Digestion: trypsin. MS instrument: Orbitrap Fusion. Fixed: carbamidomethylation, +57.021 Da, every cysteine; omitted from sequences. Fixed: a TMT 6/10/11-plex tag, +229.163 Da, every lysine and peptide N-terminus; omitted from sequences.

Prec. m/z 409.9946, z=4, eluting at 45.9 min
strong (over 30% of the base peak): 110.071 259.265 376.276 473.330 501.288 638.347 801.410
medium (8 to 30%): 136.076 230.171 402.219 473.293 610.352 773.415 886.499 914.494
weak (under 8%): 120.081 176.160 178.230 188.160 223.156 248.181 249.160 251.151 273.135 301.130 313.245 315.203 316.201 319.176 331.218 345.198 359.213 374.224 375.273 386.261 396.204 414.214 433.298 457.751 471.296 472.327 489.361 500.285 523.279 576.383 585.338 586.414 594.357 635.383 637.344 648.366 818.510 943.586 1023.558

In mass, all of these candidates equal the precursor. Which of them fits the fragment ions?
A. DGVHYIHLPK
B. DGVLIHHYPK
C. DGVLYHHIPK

Choose A, DGVHYIHLPK. b and y ions matched in the spectrum: 10 for A, 5 for B and 8 for C.

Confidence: 0.99
Fragment matches: imm(H) 110.071; imm(Y) 136.076; internal IH-CO 223.156; whole tag 230.171; internal IH 251.151; internal HY-CO 273.135; internal HY 301.130; b1 345.198; a2 374.224; y1 376.276; b2 402.219; internal HYI 414.214; b6++ 457.751; a3 473.293; y2 473.330; b3 501.288; y3 586.414; a4 610.352; b4 638.347; a5 773.415; b5 801.410; a6 886.499; b6 914.494